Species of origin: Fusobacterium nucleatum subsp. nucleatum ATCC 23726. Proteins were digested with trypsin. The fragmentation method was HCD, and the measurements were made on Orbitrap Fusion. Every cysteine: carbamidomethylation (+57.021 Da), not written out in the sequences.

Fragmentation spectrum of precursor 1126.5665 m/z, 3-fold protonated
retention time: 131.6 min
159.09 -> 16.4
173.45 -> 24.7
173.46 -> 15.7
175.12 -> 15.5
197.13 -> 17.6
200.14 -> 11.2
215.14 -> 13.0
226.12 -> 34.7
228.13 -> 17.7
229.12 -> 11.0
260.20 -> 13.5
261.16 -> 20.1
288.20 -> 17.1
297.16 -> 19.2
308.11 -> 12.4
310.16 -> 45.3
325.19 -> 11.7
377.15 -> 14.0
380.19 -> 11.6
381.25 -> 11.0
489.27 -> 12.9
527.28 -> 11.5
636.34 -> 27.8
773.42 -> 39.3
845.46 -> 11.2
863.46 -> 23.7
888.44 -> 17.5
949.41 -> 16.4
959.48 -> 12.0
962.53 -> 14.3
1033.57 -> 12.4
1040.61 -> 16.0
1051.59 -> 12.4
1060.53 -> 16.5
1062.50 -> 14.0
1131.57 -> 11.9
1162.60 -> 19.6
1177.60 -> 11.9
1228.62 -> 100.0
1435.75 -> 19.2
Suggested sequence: VYWEDGAQIVDPQATGIVSSVEAVNIFNDIK
Reliability: good
Mods: none
Formula: C152H233N37O50
Matched intensity: 36%
Cleavages seen: 10 of 30
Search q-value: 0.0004
Species: Fusobacterium nucleatum
Residues whose order the peaks leave open: V1-Q8, V10-V18, S19-V21, N25-I26, N28-D29, I30-K31
Annotation:
* 159.09 = W immonium
* 260.20 = y2
* 297.16 = internal PQA
* 310.16 = y5-NH3++
* 377.15 = internal FND
* 489.27 = y4
* 636.34 = y5
* 845.46 = y7-H2O
* 863.46 = y7
* 949.41 = b8
* 962.53 = y8
* 1033.57 = y9
* 1062.50 = b9
* 1162.60 = y10
* 1435.75 = y13